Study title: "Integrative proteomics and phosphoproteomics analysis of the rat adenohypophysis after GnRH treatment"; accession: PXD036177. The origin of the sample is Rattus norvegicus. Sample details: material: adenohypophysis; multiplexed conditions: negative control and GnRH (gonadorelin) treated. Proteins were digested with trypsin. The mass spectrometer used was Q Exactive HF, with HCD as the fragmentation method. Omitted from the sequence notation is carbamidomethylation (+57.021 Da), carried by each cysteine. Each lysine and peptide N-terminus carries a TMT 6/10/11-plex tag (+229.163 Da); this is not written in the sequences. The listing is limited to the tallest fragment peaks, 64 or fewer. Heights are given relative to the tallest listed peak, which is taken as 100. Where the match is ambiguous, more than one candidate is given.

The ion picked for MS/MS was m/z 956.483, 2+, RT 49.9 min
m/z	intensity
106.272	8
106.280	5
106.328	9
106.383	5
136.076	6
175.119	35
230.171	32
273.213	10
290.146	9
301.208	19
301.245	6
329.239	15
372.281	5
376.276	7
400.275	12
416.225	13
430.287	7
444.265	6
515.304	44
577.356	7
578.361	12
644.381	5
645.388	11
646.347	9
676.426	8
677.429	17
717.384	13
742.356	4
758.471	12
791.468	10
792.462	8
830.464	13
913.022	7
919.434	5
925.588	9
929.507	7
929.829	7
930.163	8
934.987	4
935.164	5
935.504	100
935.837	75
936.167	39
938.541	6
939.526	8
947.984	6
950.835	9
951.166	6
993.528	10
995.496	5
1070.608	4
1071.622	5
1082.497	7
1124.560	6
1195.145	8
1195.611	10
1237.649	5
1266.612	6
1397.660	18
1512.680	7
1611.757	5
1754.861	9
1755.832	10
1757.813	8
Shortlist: {"AVDMALYMLQQEDR": "confident"}
Calculated mass: 1910.9433 Da
Protein: Lysophosphatidic acid phosphatase type 6 (Acp6, F6Q1U6)
Residues: 268-281
Observed mass: 1910.951 Da
Matched peaks: 136.08: Y immonium, 175.12: y1, 230.17: whole tag, 273.21: a1, 290.15: y2, 301.21: b1, 372.28: a2, 400.28: b2, 515.30: b3, 646.35: b4, 717.38: b5, 830.46: b6, 919.43: y7, 993.53: b7, 1082.50: y8, 1124.56: b8, 1237.65: b9, 1266.61: y10, 1397.66: y11, 1512.68: y12, 1611.76: y13